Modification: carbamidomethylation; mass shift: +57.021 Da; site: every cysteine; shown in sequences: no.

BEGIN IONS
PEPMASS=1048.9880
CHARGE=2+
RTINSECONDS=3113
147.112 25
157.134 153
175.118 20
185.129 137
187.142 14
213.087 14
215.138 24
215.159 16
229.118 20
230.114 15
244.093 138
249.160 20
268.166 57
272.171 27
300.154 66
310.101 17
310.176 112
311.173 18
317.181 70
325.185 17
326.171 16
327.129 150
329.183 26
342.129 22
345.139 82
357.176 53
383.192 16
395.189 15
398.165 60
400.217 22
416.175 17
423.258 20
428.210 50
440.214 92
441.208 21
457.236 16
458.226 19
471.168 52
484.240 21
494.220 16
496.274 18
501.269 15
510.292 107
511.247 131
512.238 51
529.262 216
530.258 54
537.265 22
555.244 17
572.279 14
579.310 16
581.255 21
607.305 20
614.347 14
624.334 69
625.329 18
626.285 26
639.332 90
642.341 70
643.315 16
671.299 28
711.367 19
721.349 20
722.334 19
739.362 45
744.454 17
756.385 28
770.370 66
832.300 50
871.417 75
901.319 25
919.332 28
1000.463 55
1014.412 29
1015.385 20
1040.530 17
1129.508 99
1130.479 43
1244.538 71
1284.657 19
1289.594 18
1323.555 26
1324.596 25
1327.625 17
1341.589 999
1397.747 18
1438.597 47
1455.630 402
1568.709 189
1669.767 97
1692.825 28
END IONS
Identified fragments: y1 +K (147.112); y2 +Y (310.176); y3 +I (423.258); y4 +S (510.292); y5 +E (639.332); y6 +M (770.370); y7 +T (871.417); y8 +E (1000.463); y9 +E (1129.508); y10 +D (1244.538); y11 +P (1341.589); y11^2 (671.299); y12 +N (1455.630); y13 +L (1568.709); y14 +T (1669.767); b2 +AI (185.129); b3 +D (300.154); b4 +Q (428.210); b5 +T (529.262); b6 +L (642.341); b7 +N (756.385); y11-H2O (1323.555); y12-NH3 (1438.597); b5-H2O (511.247); b5-NH3 (512.238); b6-H2O (624.334); b7-NH3 (739.362); a2 (157.134); a4 (400.217); a5 (501.269); a6 (614.347); int(TL-CO) (187.142); int(PD) (213.087); int(TL) (215.138); int(ID) (229.118); int(QT) (230.114); int(DQ) (244.093); int(TLN-H2O) (311.173); int(LNP) (325.185); int(NPD) (327.129); int(TLN) (329.183); int(PDE) (342.129); int(DQT) (345.139); int(IDQ) (357.176); int(LNPD) (440.214); int(IDQT) (458.226); int(PDEE) (471.168)
Proposed sequence: AIDQTLNPDEETMESIYK 99%
Chemical formula: C89H141N21O35S
Precursor mass error: -0.2 ppm
Explained intensity: 80%
Backbone bonds with an ion: 16 of 17
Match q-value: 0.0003
Order not fixed by the main ion series: A1-I2

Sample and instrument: Peptides were generated by digestion with trypsin. The spectra were recorded on Q Exactive HF.